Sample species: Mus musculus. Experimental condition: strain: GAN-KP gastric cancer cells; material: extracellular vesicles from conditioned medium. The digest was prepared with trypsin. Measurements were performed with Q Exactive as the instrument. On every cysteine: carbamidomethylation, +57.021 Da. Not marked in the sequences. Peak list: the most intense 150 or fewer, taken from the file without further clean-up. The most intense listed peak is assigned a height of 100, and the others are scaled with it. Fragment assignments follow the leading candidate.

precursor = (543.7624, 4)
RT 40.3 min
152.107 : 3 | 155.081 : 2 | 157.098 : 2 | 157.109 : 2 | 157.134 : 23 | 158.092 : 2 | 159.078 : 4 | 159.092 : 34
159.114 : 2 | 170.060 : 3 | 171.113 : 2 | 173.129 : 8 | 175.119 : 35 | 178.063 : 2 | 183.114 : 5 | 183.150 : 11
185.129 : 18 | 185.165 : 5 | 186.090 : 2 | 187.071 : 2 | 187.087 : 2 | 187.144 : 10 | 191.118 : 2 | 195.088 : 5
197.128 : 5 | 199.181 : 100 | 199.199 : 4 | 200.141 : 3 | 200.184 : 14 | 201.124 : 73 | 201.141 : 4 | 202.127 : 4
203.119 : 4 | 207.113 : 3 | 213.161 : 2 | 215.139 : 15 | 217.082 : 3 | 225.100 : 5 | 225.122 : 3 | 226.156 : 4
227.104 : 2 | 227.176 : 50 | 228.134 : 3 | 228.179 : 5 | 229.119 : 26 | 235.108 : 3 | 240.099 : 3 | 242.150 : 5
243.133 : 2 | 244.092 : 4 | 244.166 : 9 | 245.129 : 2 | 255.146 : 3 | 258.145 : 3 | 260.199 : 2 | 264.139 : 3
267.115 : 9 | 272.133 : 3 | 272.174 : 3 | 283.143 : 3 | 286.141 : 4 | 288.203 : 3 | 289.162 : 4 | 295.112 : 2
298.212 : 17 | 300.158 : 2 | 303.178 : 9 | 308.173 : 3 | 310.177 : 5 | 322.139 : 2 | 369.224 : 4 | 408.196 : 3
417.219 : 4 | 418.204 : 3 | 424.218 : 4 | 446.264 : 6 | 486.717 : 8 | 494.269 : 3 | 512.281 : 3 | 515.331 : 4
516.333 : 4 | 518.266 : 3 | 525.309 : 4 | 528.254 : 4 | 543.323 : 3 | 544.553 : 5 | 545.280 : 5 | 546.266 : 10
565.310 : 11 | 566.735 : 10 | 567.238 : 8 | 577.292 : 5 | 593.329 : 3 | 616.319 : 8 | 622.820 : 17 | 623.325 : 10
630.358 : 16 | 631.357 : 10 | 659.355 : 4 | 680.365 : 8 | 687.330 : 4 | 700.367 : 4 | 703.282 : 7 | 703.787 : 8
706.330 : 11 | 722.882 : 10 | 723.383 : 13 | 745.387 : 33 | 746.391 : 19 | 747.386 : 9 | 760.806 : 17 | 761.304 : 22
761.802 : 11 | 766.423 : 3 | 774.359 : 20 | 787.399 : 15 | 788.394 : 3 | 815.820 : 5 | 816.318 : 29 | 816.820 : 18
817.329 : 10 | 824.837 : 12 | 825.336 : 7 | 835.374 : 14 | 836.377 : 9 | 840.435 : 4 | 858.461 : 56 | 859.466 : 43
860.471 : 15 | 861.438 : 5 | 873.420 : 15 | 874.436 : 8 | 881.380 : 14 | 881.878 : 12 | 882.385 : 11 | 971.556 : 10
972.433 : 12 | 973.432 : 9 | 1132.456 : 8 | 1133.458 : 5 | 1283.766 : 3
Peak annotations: 157.109: y1-H2O; 158.092: y1-NH3; 159.092: immonium W; 175.119: y1; 199.181: a2; 200.184: a2 13C; 227.176: b2; 228.179: b2 13C; 298.212: b3; 486.717: y7^2+; 566.735: y8^2+; 567.238: y8^2+ 13C; 577.292: y4; 703.282: y10^2+; 703.787: y10^2+ 13C; 706.330: y5; 760.806: y11^2+; 761.304: y11^2+ 13C; 761.802: y11^2+ 13C2; 815.820: y12-H2O^2+; 816.318: y12-NH3^2+; 816.820: y12-NH3^2+ 13C; 824.837: y12^2+; 825.336: y12^2+ 13C; 835.374: y6; 836.377: y6 13C; 881.380: y13^2+; 881.878: y13^2+ 13C; 882.385: y13^2+ 13C2; 972.433: y7; 973.432: y7 13C; 1132.456: y8; 1133.458: y8 13C
Best hit: LLALLQDSWCHEENCKR
Probability correct: 0.99
PTMs: only the fixed ones | Formula: C92H146N28O29S2 | Intensity explained: 39% | Source protein: Prominin-2 (Prom2, Q3UUY6) | Precursor neutral mass: 2171.020 Da